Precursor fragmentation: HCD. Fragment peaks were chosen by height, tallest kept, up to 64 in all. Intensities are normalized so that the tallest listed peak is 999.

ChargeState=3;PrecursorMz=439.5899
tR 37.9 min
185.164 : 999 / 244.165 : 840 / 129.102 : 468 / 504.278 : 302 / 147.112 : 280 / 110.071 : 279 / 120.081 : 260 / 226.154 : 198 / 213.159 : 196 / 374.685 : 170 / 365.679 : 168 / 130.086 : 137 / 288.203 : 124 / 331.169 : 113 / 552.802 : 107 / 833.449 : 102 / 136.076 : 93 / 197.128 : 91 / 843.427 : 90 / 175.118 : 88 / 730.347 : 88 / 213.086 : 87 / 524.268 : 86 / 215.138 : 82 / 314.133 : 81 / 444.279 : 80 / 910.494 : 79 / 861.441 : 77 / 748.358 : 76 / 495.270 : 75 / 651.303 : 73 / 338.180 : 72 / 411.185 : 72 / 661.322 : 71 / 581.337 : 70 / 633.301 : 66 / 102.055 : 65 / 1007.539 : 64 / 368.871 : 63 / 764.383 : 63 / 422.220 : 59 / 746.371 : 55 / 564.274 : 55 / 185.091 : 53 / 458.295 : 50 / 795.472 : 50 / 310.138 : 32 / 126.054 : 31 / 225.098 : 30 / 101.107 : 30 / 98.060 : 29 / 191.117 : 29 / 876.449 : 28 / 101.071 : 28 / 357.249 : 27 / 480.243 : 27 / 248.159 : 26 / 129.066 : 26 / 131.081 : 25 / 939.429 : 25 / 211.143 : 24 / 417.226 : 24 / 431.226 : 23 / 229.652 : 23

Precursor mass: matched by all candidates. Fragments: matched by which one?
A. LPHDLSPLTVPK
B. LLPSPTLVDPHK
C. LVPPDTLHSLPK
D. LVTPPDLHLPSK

Answer: C
Ion types: b and y; matched: 4 for A, 2 for B, 11 for C and 5 for D.

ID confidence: confident
Peak annotations: K immonium (101.107) | H immonium (110.071) | y1-H2O (129.102) | y1-NH3 (130.086) | y1 (147.112) | int PD-CO (185.091) | a2 (185.164) | int VP (197.128) | int LP (211.143) | int PD (213.086) | b2 (213.159) | int TL (215.138) | int HS (225.098) | y2-H2O (226.154) | y2 (244.165) | int PPD (310.138) | int PDT (314.133) | int LHS (338.180) | y3 (357.249) | y10 3+ (368.871) | int PPDT (411.185) | y4 (444.279) | y9-H2O 2+ (495.270) | y9 2+ (504.278) | int PPDTL (524.268) | y10 2+ (552.802) | int PDTLH (564.274) | y5 (581.337) | int PDTLHS (651.303) | y7 (795.472) | y8 (910.494) | y9 (1007.539)